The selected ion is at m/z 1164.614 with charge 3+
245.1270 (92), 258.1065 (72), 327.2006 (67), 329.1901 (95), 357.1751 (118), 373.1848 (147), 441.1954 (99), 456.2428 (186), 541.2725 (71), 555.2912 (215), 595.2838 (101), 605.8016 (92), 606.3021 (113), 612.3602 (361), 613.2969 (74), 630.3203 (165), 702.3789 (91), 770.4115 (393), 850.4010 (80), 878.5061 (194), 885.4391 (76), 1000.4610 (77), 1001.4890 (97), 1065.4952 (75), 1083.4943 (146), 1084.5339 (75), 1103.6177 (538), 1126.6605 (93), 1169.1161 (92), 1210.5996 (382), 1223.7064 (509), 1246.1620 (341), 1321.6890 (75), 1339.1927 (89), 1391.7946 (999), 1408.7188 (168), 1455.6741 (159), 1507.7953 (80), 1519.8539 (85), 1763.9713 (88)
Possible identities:
* VVQEVFLGEPGPPGLSHQLVSSMPGAPLLPEGPR, 90%
Mods: none | Monoisotopic mass: 3490.8283 Da | Neutral mass: 3490.820 Da
Peak identities: 1103.6177 (y11), 1246.1620 (y25++), 555.2912 (y5), 878.5061 (y8), 456.2428 (b4), 1408.7188 (y14), 357.1751 (int VQE), 329.1901 (y3), 1169.1161 (y23++), 702.3789 (b6), 1339.1927 (y27++), 1507.7953 (y15), 1321.6890 (y13), 327.2006 (b3)

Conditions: Species listed for the study: Macaca mulatta and Rattus norvegicus. Experimental condition: material: dorsolateral prefrontal cortex; time: 25.3 years of age; age group: aged; extract: heat-stable fraction, total lysate (unenriched). The protease used was trypsin. Data were collected on Q Exactive.